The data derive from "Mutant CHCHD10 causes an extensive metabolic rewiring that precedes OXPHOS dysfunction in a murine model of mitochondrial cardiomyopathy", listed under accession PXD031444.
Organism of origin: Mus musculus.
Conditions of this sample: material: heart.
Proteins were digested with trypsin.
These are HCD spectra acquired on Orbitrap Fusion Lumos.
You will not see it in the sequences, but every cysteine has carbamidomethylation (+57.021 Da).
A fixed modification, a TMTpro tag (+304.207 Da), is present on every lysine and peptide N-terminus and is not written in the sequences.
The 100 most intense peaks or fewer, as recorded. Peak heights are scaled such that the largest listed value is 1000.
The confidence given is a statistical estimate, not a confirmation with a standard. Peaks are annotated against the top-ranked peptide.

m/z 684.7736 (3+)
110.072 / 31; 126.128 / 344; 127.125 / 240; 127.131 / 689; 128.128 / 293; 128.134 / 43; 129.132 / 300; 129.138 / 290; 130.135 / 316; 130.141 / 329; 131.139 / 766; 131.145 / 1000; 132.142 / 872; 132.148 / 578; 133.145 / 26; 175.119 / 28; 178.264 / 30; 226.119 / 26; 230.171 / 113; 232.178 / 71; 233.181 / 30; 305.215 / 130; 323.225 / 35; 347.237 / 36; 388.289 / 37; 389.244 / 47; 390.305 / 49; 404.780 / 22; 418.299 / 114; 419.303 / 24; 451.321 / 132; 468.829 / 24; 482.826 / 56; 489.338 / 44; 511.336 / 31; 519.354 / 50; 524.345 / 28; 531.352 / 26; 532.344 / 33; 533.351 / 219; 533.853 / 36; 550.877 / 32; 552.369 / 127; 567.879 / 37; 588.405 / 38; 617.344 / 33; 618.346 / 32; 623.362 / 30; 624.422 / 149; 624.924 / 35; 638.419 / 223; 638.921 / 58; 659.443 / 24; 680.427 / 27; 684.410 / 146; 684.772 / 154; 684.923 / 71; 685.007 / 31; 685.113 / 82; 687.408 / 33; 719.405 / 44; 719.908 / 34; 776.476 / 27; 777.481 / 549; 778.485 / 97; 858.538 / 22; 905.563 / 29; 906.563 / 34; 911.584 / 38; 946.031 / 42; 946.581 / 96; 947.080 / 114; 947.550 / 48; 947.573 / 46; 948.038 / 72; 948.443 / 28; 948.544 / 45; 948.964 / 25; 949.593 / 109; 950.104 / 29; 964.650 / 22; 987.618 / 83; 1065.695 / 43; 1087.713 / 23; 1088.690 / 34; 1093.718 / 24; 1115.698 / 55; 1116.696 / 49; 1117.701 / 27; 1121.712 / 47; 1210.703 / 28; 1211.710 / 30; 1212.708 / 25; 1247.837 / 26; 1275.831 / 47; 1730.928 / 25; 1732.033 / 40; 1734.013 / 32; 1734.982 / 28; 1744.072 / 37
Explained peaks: [(126.128, "tag reporter"), (127.125, "tag reporter"), (127.131, "tag reporter"), (128.128, "tag reporter"), (128.134, "tag reporter"), (129.132, "tag reporter"), (129.138, "tag reporter"), (130.135, "tag reporter"), (130.141, "tag reporter"), (131.139, "tag reporter"), (131.145, "tag reporter"), (132.142, "tag reporter"), (132.148, "tag reporter"), (133.145, "tag reporter"), (226.119, "internal-PQ"), (305.215, "cleaved tag"), (389.244, "y4²⁺"), (390.305, "a1"), (418.299, "b1"), (419.303, "b1 M+1"), (451.321, "y1"), (482.826, "b3²⁺"), (524.345, "b4-H2O²⁺"), (532.344, "b2"), (533.351, "b4²⁺"), (533.853, "b4²⁺ M+1"), (552.369, "y2"), (638.419, "b6²⁺"), (638.921, "b6²⁺ M+1"), (680.427, "y3"), (684.772, "prec³⁺"), (777.481, "y4"), (778.485, "y4 M+1"), (964.650, "b3"), (987.618, "y6"), (1065.695, "b4"), (1247.837, "a6"), (1275.831, "b6")]
Sequences that fit:
* LNKTPIPQTK, probability 99%
Chemical formula: C75[13C]21H165N17[15N]6O24 | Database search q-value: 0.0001 | Protein match: Titin (Ttn, A2ASS6) | Taxon: Mus musculus | Observed mass: 2051.299 Da